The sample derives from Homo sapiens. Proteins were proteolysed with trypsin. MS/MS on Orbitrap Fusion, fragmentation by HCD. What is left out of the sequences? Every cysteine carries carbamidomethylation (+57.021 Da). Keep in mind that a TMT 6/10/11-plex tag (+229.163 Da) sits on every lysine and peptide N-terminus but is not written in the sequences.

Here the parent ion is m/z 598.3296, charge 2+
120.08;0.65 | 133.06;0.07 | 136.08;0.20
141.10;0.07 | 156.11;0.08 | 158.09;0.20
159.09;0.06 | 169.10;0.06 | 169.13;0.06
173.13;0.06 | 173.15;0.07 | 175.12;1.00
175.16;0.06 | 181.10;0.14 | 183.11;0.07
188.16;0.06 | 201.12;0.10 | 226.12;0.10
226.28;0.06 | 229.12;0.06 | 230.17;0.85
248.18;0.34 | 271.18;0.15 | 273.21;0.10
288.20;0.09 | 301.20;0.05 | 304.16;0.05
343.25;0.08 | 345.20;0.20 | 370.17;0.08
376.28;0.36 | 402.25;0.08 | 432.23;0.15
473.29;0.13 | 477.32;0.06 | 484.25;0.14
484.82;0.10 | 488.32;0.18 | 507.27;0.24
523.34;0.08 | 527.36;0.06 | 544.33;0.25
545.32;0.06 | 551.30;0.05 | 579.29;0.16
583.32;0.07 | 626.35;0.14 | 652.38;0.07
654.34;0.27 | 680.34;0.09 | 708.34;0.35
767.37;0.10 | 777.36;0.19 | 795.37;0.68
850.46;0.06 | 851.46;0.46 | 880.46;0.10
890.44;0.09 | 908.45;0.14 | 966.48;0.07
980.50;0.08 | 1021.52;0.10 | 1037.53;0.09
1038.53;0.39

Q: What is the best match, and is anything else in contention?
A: DSFESILR
Confidence: 99%

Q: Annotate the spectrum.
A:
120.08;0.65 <immonium F> | 133.06;0.07 <unassigned> | 136.08;0.20 <unassigned>
141.10;0.07 <unassigned> | 156.11;0.08 <unassigned> | 158.09;0.20 <y1-NH3>
159.09;0.06 <unassigned> | 169.10;0.06 <unassigned> | 169.13;0.06 <unassigned>
173.13;0.06 <internal SI-CO> | 173.15;0.07 <unassigned> | 175.12;1.00 <y1>
175.16;0.06 <unassigned> | 181.10;0.14 <unassigned> | 183.11;0.07 <internal SI-H2O>
188.16;0.06 <unassigned> | 201.12;0.10 <internal SI> | 226.12;0.10 <unassigned>
226.28;0.06 <unassigned> | 229.12;0.06 <unassigned> | 230.17;0.85 <intact tag>
248.18;0.34 <unassigned> | 271.18;0.15 <y2-NH3> | 273.21;0.10 <unassigned>
288.20;0.09 <y2> | 301.20;0.05 <unassigned> | 304.16;0.05 <unassigned>
343.25;0.08 <unassigned> | 345.20;0.20 <b1> | 370.17;0.08 <unassigned>
376.28;0.36 <unassigned> | 402.25;0.08 <unassigned> | 432.23;0.15 <b2>
473.29;0.13 <unassigned> | 477.32;0.06 <unassigned> | 484.25;0.14 <unassigned>
484.82;0.10 <unassigned> | 488.32;0.18 <y4> | 507.27;0.24 <unassigned>
523.34;0.08 <unassigned> | 527.36;0.06 <unassigned> | 544.33;0.25 <unassigned>
545.32;0.06 <unassigned> | 551.30;0.05 <a3> | 579.29;0.16 <b3>
583.32;0.07 <unassigned> | 626.35;0.14 <unassigned> | 652.38;0.07 <unassigned>
654.34;0.27 <unassigned> | 680.34;0.09 <a4> | 708.34;0.35 <b4>
767.37;0.10 <unassigned> | 777.36;0.19 <b5-H2O> | 795.37;0.68 <b5>
850.46;0.06 <unassigned> | 851.46;0.46 <y7> | 880.46;0.10 <a6>
890.44;0.09 <b6-H2O> | 908.45;0.14 <b6> | 966.48;0.07 <unassigned>
980.50;0.08 <unassigned> | 1021.52;0.10 <unassigned> | 1037.53;0.09 <unassigned>
1038.53;0.39 <unassigned>

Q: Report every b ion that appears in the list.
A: b1, b2, b3, b4, b5 and b6.

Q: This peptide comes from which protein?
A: Putative pre-mRNA-splicing factor ATP-dependent RNA helicase DHX32 (DHX32, Q7L7V1), residues 254 to 261.